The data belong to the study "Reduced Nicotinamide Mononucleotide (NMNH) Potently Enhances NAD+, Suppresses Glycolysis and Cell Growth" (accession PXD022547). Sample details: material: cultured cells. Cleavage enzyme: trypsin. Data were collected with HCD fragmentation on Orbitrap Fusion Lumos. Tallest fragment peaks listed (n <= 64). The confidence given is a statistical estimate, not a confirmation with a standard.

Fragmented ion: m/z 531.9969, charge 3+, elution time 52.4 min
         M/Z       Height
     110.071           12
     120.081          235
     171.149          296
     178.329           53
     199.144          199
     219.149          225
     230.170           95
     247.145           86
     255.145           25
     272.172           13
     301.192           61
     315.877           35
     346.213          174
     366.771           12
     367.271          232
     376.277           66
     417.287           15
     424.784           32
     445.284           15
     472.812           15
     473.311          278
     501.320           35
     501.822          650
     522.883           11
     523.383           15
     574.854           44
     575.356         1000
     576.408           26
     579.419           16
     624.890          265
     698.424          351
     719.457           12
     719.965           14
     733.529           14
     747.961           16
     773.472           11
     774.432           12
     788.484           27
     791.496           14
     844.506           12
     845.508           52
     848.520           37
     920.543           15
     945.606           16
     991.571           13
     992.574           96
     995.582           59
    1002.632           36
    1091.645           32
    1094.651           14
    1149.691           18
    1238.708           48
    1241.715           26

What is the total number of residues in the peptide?
The peptide has 10 residues.

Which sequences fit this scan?
1) VVFVFGPDK[TMT6plex]K[TMT6plex]	99%

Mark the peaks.
imm(F) = 120.08 | a2 = 171.15 | b2 = 199.14 | int(VF-CO) = 219.15 | intact tag = 230.17 | int(VF) = 247.15 | b3 = 346.21 | y2^2 = 367.27 | y1 = 376.28 | a4 = 417.29 | y3^2 = 424.78 | b4 = 445.28 | y4^2 = 473.31 | y5^2 = 501.82 | y6^2 = 575.36 | y7^2 = 624.89 | y8^2 = 698.42 | y2 = 733.53 | y9^2 = 747.96 | y4 = 945.61 | y5 = 1002.63

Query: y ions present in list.
y1, y2, y3, y4, y5, y6, y7, y8 and y9.